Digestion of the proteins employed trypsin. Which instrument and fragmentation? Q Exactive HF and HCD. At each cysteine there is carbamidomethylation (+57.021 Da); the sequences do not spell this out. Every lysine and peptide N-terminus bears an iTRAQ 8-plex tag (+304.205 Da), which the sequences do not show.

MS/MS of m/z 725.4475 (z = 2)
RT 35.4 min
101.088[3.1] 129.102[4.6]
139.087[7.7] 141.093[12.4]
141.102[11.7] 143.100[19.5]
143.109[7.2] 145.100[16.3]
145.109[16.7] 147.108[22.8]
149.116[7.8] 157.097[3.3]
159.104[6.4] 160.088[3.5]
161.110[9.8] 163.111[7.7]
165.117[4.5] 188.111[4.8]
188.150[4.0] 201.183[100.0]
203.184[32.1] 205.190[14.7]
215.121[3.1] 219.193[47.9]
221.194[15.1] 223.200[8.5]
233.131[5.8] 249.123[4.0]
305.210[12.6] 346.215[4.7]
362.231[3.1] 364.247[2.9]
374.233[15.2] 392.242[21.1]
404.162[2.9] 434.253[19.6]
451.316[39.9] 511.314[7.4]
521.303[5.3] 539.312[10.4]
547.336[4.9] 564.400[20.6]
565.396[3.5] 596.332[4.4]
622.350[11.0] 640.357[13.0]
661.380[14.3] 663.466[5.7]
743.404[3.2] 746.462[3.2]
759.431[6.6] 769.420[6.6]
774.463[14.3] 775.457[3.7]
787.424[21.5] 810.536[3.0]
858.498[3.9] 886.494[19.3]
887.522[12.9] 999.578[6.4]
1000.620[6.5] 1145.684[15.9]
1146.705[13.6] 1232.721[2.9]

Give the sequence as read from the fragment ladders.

The 2+ precursor ion, m/z 725.4475, has neutral mass 1448.880 Da.

y ladder, starting at 19.018 for water plus a proton, read from the C-terminus:
y1 451.316: +432.298 = K(+304.21)
y2 564.400: +113.084 = L/I
y3 663.466: +99.066 = V
y4 810.536: +147.070 = F
Subtract the last y ion from the whole peptide (MH+): 639.35 = residues left unassigned

b series | from N-terminus | start H+ (1.007):
b1 392.242: +391.235 = S with the terminal +304.21
b2 539.312: +147.070 = F
b3 640.357: +101.045 = T
b4 787.424: +147.067 = F
b5 886.494: +99.070 = V
b6 999.578: +113.084 = L/I
Whole peptide (MH+, less water) minus the last b ion: 432.30 = K(+304.21)

The spectrum matches SFTFVLK, whose calculated mass is 1448.885 Da. The mass differences alone cannot distinguish L from I.

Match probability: 0.99
Peak labels:
y1 451.32
b4 787.42
b1 392.24
y2 564.40
b5 886.49
b3 640.36
intact tag 305.21
b3-H2O 622.35
b2 539.31
a2 511.31
a4 759.43
b4-H2O 769.42
b6 999.58
y3 663.47
b2-H2O 521.30
a5 858.50
y4 810.54
a1 364.25